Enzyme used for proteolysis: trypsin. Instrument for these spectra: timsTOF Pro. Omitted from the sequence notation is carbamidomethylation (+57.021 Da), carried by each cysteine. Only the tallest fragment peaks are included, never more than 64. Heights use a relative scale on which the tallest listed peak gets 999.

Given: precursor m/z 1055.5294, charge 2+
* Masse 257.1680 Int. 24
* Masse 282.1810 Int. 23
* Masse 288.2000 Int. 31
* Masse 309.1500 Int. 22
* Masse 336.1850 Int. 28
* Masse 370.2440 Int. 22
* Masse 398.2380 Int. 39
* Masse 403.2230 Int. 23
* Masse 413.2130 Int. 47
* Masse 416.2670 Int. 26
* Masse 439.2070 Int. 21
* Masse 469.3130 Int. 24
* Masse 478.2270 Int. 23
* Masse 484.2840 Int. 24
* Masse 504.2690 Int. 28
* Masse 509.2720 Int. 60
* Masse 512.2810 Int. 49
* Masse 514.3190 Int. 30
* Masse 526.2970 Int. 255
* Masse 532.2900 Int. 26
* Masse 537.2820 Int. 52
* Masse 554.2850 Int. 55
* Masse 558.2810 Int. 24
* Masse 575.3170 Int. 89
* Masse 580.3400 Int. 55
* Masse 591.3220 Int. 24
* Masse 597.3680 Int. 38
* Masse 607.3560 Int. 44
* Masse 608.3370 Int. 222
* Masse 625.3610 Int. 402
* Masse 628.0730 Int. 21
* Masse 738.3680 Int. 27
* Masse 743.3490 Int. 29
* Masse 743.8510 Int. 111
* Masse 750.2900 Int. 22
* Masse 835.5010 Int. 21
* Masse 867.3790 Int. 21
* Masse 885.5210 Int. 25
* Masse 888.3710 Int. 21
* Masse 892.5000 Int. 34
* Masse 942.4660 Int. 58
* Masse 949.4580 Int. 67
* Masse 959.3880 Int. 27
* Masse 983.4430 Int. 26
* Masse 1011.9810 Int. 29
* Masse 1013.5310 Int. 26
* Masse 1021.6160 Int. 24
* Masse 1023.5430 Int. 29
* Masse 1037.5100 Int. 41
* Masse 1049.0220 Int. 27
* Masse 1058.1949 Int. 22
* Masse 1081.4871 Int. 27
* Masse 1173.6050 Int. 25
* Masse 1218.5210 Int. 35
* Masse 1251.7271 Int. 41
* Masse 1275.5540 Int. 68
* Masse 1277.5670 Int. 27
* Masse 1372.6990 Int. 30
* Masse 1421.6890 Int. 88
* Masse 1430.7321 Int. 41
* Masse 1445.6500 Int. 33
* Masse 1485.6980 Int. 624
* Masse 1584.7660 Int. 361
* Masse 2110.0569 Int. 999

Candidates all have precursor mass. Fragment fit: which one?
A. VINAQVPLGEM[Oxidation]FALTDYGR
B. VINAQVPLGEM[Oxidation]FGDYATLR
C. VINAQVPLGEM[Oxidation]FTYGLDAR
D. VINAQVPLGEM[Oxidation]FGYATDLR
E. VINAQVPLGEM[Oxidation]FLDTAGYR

Option D: VINAQVPLGEM[Oxidation]FGYATDLR. How many b and y ions does each candidate match? 10 for A, 13 for B, 10 for C, 16 for D and 10 for E.

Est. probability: 99%
Annotated peaks:
288.2000: y2
370.2440: a4
398.2380: b4
403.2230: y3
413.2130: NAQV internal
504.2690: y4
509.2720: b5-NH3
526.2970: b5
558.2810: y5-NH3
575.3170: y5
597.3680: a6
607.3560: b6-H2O
608.3370: b6-NH3
625.3610: b6
738.3680: y6
743.3490: y13++
835.5010: b8
942.4660: y8
949.4580: y17++
1275.5540: y11
1372.6990: b13
1485.6980: y13
1584.7660: y14
2110.0569: prec